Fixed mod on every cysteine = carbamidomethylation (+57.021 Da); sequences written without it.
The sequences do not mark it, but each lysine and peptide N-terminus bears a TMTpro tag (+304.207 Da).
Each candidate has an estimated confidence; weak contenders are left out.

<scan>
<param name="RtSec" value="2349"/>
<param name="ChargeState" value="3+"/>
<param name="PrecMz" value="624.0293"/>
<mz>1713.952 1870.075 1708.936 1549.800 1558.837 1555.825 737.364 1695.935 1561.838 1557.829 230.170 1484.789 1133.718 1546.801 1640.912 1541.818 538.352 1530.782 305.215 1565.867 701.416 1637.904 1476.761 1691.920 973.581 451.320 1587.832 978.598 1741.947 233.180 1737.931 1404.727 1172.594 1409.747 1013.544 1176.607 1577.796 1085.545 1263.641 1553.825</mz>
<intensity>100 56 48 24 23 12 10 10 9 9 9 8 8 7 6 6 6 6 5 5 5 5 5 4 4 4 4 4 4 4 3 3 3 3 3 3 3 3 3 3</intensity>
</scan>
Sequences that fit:
  SETDKYSK	high
Mods: only the fixed ones
Theoretical neutral mass: 1869.0665 Da
Precursor mass error: -0.2 ppm
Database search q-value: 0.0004
Protein match: Cysteine--tRNA ligase, cytoplasmic (Cars1, A6HYC6)
Position in protein: 776-783
Neutral mass: 1869.066 Da
Order not fixed by the main ion series: S1-D4
Peak annotations:
305.215: whole tag
451.320: y1
538.352: y2
701.416: y3
737.364: b4
1133.718: y4
1870.075: p

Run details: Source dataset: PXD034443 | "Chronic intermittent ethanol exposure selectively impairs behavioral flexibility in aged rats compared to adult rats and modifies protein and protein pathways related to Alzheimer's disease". The sample was taken from Rattus norvegicus. The sample: material: hippocampus; time: young adult (8 weeks old at start); tmt mix: ethanol gavage and water gavage rats; fraction: 4. The digest was prepared with trypsin. The instrument used was Q Exactive HF.